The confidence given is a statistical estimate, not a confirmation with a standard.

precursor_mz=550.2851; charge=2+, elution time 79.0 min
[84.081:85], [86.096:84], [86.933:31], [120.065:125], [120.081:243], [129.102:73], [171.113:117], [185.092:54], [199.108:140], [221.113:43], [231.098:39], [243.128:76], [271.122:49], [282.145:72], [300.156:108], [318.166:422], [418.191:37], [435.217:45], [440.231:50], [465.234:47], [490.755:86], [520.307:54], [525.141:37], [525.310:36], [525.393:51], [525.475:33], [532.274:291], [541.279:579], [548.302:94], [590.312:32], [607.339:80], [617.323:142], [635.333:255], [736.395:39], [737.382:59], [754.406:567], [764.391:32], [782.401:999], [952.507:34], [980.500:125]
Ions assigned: immonium L/I at 86.096 | y1 at 120.065 | immonium F at 120.081 | int(PT-CO) at 171.113 | int(PT) at 199.108 | y2 at 221.113 | b2-NH3 at 271.122 | y3-H2O at 300.156 | y3 at 318.166 | b3-NH3 at 418.191 | b3 at 435.217 | b7 2+ at 440.231 | y4 at 465.234 | b8 2+ at 490.755 | a4 at 520.307 | precursor-H2O 2+ at 541.279 | b4 at 548.302 | a5 at 607.339 | b5-H2O at 617.323 | b5 at 635.333 | a6 at 754.406 | b6-H2O at 764.391 | b6 at 782.401 | a8 at 952.507 | b8 at 980.500
Sequence: RMFLSFPTT [secure, 99%]
Elemental formula: C51H78N12O13S
Mass error: +2.2 ppm
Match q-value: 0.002
Neutral mass: 1098.556 Da
Stretches of unproven order: R1-F3

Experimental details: The biological source of the sample is Homo sapiens. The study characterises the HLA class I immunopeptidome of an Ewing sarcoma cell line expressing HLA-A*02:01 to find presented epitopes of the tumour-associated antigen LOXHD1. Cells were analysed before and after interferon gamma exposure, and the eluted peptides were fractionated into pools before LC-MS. Sample details: run type: fraction series; strain: SK-N-MC expressing HLA-A*02:01; material: cells; health: Ewing sarcoma; treatment: interferon gamma; dose: 100 IU/mL; time: 24 h; extract: HLA class I peptides (bb7.2 immunoprecipitation); fraction: 8. No protease was added before measurement. Acquired on Orbitrap Fusion with HCD.